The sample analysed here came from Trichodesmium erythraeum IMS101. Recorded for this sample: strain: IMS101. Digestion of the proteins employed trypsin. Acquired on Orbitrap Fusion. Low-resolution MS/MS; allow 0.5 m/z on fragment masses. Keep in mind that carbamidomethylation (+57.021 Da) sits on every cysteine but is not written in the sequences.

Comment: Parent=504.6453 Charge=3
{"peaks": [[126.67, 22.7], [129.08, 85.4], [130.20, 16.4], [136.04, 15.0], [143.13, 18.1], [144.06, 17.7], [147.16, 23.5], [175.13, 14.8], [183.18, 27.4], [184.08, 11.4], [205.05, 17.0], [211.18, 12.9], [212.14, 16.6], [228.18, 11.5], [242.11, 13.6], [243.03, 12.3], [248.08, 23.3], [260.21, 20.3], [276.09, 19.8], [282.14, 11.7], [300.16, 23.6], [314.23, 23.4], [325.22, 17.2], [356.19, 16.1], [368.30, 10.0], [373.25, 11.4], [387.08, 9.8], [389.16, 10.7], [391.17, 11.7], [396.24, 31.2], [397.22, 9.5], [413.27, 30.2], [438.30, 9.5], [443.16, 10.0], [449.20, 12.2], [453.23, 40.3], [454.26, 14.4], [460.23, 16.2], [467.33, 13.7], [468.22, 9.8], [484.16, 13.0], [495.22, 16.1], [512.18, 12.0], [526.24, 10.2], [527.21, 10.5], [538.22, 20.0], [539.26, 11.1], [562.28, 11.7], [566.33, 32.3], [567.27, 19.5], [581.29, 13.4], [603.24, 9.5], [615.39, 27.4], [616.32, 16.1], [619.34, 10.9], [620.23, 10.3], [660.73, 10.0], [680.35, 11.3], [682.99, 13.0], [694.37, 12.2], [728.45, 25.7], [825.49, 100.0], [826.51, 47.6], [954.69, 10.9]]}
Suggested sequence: M[Oxidation]GALAVKPLLEIIK
P(correct): 0.99
Other possibilities: none
Formula: C70H126N16O18S; Share of listed intensity explained: 40%; Backbone bonds with an ion: 11 of 13; Protein match: PBS lyase HEAT-like repeat (Tery_0987, Q117F7); Location: 126-139; Protein's organism: Trichodesmium erythraeum; Observed mass: 1510.914 Da; Order not fixed by the main ion series: V6-K7, L10-E11
What each peak is: 825.49 y7; 129.08 y1-H2O; 826.51 y7 iso1; 413.27 y7²⁺; 615.39 y5; 728.45 y6; 147.16 y1; 248.08 a3; 260.21 y2; 276.09 b3; 205.05 b2; 460.23 b5; 682.99 y13²⁺; 449.20 b9²⁺; 373.25 y3; 389.16 b4